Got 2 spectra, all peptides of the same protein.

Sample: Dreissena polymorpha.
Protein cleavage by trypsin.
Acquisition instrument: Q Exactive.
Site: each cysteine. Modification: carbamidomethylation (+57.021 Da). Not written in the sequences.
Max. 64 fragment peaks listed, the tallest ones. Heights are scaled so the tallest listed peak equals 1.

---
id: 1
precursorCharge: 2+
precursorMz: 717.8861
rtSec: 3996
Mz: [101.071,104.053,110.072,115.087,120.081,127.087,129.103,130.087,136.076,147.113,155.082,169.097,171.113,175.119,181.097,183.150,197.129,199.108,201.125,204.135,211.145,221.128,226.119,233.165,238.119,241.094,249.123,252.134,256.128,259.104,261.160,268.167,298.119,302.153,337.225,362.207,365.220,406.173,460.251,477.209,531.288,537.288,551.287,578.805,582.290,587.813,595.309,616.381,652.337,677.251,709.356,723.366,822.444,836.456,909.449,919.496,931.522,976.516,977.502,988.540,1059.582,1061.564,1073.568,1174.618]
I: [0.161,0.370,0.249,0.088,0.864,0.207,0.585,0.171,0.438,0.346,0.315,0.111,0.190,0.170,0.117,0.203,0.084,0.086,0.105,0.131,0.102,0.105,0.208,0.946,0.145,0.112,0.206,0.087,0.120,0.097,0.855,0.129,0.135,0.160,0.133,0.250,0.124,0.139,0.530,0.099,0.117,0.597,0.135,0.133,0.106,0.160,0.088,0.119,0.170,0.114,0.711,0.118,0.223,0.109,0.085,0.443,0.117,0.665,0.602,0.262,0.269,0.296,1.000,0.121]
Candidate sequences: {"LFTPGPLGTSMSVK": "very high"}
Peak annotations: y1 at 147.113 | y5 at 551.287 | y6 at 652.337 | y7 at 709.356 | y8 at 822.444 | y9 at 919.496 | y9(2+) at 460.251 | y10 at 976.516 | y11 at 1073.568 | y11(2+) at 537.288 | y12 at 1174.618 | y12(2+) at 587.813 | b2 at 261.160 | b3 at 362.207 | y1-H2O at 129.103 | y1-NH3 at 130.087 | y12-H2O(2+) at 578.805 | a2 at 233.165 | int PG-CO at 127.087 | int PG at 155.082 | int TP-H2O at 181.097 | int PL-CO at 183.150 | int TP at 199.108 | int PL at 211.145 | int FT-CO at 221.128 | int TPG-H2O at 238.119 | int FT at 249.123 | int PGP at 252.134 | int TPG at 256.128 | int GPL at 268.167 | int PGPL at 365.220 | imm M at 104.053 | imm F at 120.081
Probable co-eluting peptide: LGMAPQIQDLYGK, 2+, precursor 717.38. Ions: b2 at 171.113 | y2 at 204.135 | b3 at 302.153 | y5 at 595.309 | y6 at 723.366 | y7 at 836.456 | y9 at 1061.564

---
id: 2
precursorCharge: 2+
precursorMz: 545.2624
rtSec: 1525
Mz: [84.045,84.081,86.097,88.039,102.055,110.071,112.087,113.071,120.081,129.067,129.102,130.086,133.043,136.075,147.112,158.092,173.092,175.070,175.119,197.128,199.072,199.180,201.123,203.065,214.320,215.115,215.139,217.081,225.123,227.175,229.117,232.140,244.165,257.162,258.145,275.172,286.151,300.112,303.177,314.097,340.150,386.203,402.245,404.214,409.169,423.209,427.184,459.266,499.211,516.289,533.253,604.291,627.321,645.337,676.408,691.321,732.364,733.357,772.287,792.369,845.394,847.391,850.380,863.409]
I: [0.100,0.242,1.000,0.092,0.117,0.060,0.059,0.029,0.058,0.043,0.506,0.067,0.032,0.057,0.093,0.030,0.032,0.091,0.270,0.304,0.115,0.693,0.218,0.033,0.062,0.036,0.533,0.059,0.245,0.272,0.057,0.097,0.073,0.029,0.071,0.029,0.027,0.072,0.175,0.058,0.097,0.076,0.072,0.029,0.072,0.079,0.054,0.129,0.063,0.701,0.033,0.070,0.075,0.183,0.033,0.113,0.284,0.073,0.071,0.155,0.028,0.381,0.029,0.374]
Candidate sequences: {"ELDSEGGVAGR": "very high"}
Peak annotations: y1 at 175.119 | y2 at 232.140 | y3 at 303.177 | y4 at 402.245 | y5 at 459.266 | y6 at 516.289 | y7 at 645.337 | y8 at 732.364 | y9 at 847.391 | y1-NH3 at 158.092 | y2-NH3 at 215.115 | y3-NH3 at 286.151 | y7-H2O at 627.321 | b2-H2O at 225.123 | b3-H2O at 340.150 | b4-H2O at 427.184 | a1 at 102.055 | a2 at 215.139 | int AG at 129.067 | int DS-CO at 175.070 | int SE-H2O at 199.072 | int LD-CO at 201.123 | int DS at 203.065 | int SE at 217.081 | int LD at 229.117 | imm E-H2O at 84.045 | imm L/I at 86.097 | imm D at 88.039 | imm R-NH3 at 112.087

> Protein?
Alanine--glyoxylate aminotransferase (DPMN_090540, A0A9D4KY91).

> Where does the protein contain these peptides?
LFTPGPLGTSMSVK (41-54), ELDSEGGVAGR (293-303).

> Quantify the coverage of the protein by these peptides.
That is 25 of 408 residues, so 6%.